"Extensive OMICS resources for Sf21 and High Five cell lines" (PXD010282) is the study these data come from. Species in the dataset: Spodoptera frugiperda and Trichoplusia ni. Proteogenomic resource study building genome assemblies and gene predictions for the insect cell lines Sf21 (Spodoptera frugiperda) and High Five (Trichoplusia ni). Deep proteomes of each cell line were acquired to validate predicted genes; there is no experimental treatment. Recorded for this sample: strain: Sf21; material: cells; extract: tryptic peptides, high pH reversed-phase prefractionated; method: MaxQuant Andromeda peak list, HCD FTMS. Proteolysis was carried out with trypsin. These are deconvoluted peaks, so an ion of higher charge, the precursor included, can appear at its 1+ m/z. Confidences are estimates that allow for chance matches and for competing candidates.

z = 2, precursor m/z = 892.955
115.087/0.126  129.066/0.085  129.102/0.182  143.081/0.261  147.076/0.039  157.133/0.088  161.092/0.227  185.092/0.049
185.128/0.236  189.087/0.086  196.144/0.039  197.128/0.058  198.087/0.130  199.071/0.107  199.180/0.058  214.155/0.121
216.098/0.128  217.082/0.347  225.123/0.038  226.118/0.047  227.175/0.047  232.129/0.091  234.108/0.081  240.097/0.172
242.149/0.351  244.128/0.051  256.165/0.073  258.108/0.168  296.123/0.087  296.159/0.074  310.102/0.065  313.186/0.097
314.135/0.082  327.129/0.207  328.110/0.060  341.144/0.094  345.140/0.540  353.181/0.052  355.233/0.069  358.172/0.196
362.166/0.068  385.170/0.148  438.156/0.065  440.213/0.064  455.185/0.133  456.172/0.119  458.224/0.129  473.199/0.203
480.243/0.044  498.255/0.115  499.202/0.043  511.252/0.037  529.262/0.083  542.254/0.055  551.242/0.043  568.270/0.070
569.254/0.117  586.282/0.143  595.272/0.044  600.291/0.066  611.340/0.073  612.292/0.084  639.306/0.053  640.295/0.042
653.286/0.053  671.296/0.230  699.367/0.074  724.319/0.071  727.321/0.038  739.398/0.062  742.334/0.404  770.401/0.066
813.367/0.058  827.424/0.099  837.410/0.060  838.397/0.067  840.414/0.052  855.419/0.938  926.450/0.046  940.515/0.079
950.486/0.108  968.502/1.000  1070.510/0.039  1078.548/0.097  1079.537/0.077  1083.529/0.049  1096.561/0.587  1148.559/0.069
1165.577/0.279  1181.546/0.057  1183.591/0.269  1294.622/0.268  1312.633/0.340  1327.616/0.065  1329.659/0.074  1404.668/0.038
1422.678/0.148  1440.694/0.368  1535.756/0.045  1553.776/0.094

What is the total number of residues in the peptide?
Length: 17 residues.

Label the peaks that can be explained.
y2 +AA at 161.092; y3 +A at 232.129; b2 +KD at 244.128; b3 +N at 358.172; b5 +PS at 542.254; b6 +E at 671.296; b7 +A at 742.334; b8 +L at 855.419; b9 +I at 968.502; b10 +Q at 1096.561; b11 +S at 1183.591; b12 +E at 1312.633; b13 +Q at 1440.694; b14 +I at 1553.776; y2-H2O at 143.081; b2-H2O at 226.118; b3-NH3 at 341.144; b6-H2O at 653.286; b7-H2O at 724.319; b8-H2O at 837.410; b8-NH3 at 838.397; b9-H2O at 950.486; b10-H2O at 1078.548; b10-NH3 at 1079.537; b11-H2O at 1165.577; b12-H2O at 1294.622; b13-H2O at 1422.678; b14-H2O at 1535.756; a8 at 827.424; internal-AL-CO at 157.133; internal-PS at 185.092; internal-AL at 185.128; internal-SE-CO at 189.087; internal-QS-H2O at 198.087; internal-SE-H2O at 199.071; internal-LI-CO at 199.180; internal-IQ-CO at 214.155; internal-QS at 216.098; internal-SE at 217.082; internal-LI at 227.175; internal-EQ-H2O at 240.097; internal-IQ at 242.149; internal-IAA at 256.165; internal-EQ at 258.108; internal-PSE-H2O at 296.123; internal-QIA at 313.186; internal-PSE at 314.135; internal-DNP at 327.129; internal-QSE at 345.140; internal-LIQ at 355.233; internal-PSEA at 385.170; internal-IQSE at 458.224; internal-QSEQ at 473.199; internal-PSEAL at 498.255; internal-PSEALI at 611.340

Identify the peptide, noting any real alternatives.
1. KDNPSEALIQSEQIAAA	confident